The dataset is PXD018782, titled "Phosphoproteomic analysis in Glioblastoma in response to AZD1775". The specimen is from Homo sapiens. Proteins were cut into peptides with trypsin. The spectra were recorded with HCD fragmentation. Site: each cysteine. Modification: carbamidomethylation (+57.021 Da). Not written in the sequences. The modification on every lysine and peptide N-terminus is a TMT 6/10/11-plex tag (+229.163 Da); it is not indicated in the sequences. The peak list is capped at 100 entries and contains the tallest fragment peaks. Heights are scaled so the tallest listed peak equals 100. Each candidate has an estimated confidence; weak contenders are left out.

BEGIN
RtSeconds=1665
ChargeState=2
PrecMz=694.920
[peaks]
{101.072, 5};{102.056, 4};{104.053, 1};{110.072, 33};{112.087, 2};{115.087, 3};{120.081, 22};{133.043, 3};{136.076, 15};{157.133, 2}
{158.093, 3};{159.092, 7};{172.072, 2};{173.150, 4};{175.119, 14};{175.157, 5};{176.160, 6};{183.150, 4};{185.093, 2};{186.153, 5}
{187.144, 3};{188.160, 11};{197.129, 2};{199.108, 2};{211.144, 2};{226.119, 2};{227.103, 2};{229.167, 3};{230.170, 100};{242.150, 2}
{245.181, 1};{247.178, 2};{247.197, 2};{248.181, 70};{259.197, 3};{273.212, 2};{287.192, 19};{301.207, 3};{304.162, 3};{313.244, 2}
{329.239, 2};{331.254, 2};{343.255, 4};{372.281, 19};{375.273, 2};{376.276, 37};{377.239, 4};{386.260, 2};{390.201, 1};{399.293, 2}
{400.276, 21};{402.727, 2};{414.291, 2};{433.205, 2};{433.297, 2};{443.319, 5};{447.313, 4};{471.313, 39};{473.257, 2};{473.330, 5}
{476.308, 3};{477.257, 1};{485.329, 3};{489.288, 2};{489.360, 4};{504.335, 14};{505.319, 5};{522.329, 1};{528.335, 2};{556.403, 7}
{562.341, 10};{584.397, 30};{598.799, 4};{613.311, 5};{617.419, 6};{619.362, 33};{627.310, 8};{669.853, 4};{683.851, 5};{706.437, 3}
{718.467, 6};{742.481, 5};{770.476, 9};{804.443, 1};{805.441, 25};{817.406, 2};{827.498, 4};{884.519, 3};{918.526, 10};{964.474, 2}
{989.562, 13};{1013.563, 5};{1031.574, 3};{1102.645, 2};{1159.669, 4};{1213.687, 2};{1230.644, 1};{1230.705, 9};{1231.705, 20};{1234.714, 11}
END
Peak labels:
y1 +K: 376.276
y2 +E: 505.319
y3 +G: 562.341
y4 +G: 619.362
y5 +W: 805.441
y6 +L: 918.526
y7 +A: 989.562
y8 +I: 1102.645
b1 +G: 287.192
b2 +I: 400.276
b3 +A: 471.313
b4 +L: 584.397
b5 +W: 770.476
b6 +G: 827.498
b7 +G: 884.519
b8 +E: 1013.563
a1: 259.197
a2: 372.281
a3: 443.319
a4: 556.403
a5: 742.481
E immonium: 102.056
W immonium: 159.092
intact tag: 230.170
Peptide call: GIALWGGEK - 99%
Modified residues: only the fixed ones; Cleavages seen: 8 of 8; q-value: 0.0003; Protein: Eukaryotic translation initiation factor 3 subunit B (EIF3B, P55884); Protein's organism: Homo sapiens; Measured neutral mass: 1387.825 Da; Residues the ladder does not order: none